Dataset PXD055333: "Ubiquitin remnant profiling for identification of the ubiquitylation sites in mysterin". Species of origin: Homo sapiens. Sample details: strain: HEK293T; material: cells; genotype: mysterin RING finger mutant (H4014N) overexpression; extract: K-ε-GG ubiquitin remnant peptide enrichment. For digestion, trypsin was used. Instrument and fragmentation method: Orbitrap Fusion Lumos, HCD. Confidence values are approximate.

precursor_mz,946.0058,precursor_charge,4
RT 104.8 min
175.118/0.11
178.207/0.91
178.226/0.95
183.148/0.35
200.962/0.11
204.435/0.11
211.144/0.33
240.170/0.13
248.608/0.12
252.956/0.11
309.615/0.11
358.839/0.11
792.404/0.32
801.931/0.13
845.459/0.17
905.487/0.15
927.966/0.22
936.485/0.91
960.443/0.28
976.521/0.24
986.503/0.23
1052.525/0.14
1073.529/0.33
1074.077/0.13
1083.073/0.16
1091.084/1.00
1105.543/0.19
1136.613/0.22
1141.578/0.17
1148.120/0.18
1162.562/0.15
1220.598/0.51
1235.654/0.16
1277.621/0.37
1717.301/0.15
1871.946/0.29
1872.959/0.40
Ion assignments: no assignments
Hits: unassigned
Neutral mass: 3779.994 Da